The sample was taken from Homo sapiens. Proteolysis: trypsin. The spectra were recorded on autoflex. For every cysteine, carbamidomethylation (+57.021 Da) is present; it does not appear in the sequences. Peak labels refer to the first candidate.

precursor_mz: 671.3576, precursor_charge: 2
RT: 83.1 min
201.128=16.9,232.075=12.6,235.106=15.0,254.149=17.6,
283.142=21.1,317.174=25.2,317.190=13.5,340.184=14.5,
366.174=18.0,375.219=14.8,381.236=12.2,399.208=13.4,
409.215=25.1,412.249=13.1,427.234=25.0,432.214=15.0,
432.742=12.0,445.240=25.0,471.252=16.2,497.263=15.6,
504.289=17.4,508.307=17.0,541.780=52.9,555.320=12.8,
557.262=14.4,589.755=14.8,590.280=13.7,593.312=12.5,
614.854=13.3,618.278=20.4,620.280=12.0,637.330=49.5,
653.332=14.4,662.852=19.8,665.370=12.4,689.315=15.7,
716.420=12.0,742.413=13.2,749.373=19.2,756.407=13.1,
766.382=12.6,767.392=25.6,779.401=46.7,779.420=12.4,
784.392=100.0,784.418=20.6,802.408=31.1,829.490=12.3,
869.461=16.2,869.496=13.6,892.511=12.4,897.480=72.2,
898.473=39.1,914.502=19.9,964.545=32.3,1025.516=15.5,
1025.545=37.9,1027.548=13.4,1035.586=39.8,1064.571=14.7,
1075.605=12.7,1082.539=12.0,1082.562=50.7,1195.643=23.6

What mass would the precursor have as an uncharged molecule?
Evaluating 2 × (m/z − 1.00728) gives 1340.701 Da.

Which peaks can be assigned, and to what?
m/z 445.240: y4
m/z 409.215: b4
m/z 637.330: b6
m/z 784.392: b7
m/z 897.480: b8
m/z 1025.545: b9
m/z 1082.562: b10
m/z 541.780: b10 2+
m/z 1195.643: b11
m/z 802.408: y7-H2O
m/z 504.289: b5-H2O
m/z 766.382: b7-H2O
m/z 662.852: precursor-NH3 2+

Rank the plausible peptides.
HTGLLDFLQGLQ
Est. probability: 99%